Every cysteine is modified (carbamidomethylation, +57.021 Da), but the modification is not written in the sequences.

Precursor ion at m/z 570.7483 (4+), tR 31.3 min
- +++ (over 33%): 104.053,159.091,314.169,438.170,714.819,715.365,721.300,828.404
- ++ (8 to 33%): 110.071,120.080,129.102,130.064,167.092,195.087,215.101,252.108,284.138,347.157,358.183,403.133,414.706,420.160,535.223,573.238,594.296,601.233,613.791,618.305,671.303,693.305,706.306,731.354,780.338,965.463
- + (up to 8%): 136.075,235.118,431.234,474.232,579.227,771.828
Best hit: GHGGEPWMSDFNHPHYQAGR - 0.99
Mods: none; Calculated mass: 2278.9715 Da; Matched intensity: 71%; Bonds covered: 14 of 19; Protein match: Cytosolic non-specific dipeptidase-like isoform X1 (LOC116307316, A0A6P8J1E9); Protein positions: 381-400; Termini: one end was not made by the enzyme
Annotation: imm M 104.053; imm H 110.071; imm F 120.080; imm Y 136.075; imm W 159.091; a2 167.092; b2 195.087; HP internal 235.118; b3 252.108; PW internal 284.138; y7²⁺ 414.706; b5-H2O 420.160; y4 431.234; b5 438.170; b6 535.223; y5 594.296; b11²⁺ 601.233; y10²⁺ 613.791; y11²⁺ 671.303; a7 693.305; y12-NH3²⁺ 706.306; y12²⁺ 714.819; b7 721.300; y6 731.354; y13-NH3²⁺ 771.828; y13²⁺ 780.338; y7 828.404; y8 965.463

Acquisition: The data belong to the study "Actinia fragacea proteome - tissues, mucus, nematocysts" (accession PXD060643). Species of origin: Actinia fragacea. The peptides come from proteins digested with trypsin. Mass spectrometer Q Exactive HF, fragmentation HCD.